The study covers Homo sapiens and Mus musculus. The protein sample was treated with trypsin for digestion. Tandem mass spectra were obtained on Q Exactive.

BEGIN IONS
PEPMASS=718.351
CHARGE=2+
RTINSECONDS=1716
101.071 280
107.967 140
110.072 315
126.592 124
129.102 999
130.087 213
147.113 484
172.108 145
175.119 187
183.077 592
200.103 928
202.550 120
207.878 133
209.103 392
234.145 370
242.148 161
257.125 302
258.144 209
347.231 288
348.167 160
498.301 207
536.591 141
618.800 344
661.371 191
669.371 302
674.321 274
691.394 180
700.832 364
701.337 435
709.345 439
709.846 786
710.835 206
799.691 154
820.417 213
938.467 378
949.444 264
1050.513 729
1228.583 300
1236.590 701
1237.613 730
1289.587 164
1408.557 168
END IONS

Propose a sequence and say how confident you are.
- AQGETEESEKLSK (99%)

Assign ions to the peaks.
101.071 imm(Q), 129.102 y1-18, 130.087 y1-17, 147.113 y1, 172.108 a2, 183.077 b2-17, 200.103 b2, 234.145 y2, 257.125 b3, 258.144 internal EK, 347.231 y3, 618.800 y11^2, 674.321 y12-17^2, 691.394 y6, 709.345 precursor-18^2, 709.846 precursor-17^2, 1236.590 y11, 1289.587 b12